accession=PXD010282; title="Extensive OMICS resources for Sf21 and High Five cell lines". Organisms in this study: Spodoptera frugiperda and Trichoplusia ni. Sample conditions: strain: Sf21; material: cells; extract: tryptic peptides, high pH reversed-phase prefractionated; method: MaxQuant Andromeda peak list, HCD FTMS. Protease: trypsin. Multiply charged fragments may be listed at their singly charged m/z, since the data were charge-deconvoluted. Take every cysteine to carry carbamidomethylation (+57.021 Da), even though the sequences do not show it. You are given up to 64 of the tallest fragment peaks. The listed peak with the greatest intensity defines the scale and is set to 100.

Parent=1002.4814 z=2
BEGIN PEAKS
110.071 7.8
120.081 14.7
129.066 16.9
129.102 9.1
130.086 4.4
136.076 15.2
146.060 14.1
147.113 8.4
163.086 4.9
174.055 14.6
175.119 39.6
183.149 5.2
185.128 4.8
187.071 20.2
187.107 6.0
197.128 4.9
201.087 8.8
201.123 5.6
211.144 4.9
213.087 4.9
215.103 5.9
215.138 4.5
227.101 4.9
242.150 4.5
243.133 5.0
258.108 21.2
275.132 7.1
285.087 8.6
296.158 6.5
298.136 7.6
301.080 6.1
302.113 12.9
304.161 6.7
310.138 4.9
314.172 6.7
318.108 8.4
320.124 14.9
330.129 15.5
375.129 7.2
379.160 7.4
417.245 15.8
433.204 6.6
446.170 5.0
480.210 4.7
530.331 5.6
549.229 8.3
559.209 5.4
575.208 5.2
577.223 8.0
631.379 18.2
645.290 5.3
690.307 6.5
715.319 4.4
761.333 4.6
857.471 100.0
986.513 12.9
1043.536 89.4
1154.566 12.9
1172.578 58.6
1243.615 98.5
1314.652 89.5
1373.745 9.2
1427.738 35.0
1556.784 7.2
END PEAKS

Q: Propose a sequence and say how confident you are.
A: AGEW(kyn)ELAAEGEPETILER, probable, 90%

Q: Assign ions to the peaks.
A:
y1+: 175.119
y2+: 304.161
y3+: 417.245
y4+: 530.331
y5+: 631.379
y7+: 857.471
y8+: 986.513
y9+: 1043.536
y10+: 1172.578
y11+: 1243.615
y12+: 1314.652
y13+: 1427.738
y14+: 1556.784
b2+: 129.066
b3+: 258.108
b5+: 577.223
b6+: 690.307
y10-H2O+: 1154.566
b5-H2O+: 559.209
a5+: 549.229
internal-LA: 185.128
internal-GE: 187.071
internal-TI-H2O: 197.128
internal-AE: 201.087
internal-TI: 215.138
internal-EP: 227.101
internal-EL: 243.133
internal-ELA-H2O: 296.158
internal-EW(kyn)-H2O: 302.113
internal-ELA: 314.172
internal-EW(kyn): 320.124